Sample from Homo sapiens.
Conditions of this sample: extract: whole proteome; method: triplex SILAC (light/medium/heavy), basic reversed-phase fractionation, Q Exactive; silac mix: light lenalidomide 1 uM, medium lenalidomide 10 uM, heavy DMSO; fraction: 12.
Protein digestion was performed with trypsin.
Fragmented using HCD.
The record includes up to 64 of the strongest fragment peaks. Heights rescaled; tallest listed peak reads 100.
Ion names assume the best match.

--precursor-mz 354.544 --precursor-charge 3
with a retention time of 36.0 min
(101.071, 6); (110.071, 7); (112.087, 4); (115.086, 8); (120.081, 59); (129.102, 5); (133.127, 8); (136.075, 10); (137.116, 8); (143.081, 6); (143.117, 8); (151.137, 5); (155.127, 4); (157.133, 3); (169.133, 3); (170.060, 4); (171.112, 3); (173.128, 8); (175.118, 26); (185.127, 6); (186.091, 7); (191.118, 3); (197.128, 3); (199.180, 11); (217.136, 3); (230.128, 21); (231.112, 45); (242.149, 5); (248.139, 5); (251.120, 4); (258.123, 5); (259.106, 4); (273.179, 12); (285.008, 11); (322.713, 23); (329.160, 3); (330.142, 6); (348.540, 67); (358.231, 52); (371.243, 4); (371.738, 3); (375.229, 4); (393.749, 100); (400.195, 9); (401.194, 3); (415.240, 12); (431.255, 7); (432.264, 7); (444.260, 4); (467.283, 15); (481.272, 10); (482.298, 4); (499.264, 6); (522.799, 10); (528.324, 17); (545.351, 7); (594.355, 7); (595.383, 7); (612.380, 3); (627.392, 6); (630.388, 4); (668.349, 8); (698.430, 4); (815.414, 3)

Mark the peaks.
175.12 y(1) +R, 432.26 y(3) +TR, 545.35 y(4) +L, 273.18 y(4)++, 322.71 y(5)++ +V, 358.23 y(6)++ +A, 393.75 y(7)++ +A, 467.28 y(8)++ +F, 444.26 b(8)++, 415.24 y(3)-NH3, 528.32 y(4)-NH3, 627.39 y(5)-NH3, 698.43 y(6)-NH3, 258.12 b(2)-H2O, 259.11 b(2)-NH3, 329.16 b(3)-H2O, 330.14 b(3)-NH3, 400.20 b(4)-H2O, 499.26 b(5)-H2O, 101.07 a(1), 248.14 a(2), 348.54 p-H2O+++, 115.09 AA-CO internal, 143.08 AA internal, 143.12 AV-CO internal, 171.11 AV internal, 242.15 AAV internal, 112.09 immonium R-NH3, 120.08 immonium F

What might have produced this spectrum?
QFAAVLTRR, probability 0.99

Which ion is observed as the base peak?
m/z 393.749 is labelled y(7)++, which refers to the last 7 residues (AAVLTRR), charge 2+.

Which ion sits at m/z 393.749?
For m/z 393.749, the assignment is y(7)++: the last 7 residues (AAVLTRR), charge 2+.

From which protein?
Importin-4 (IPO4, Q8TEX9), residues 55 to 63.

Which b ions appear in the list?
b8.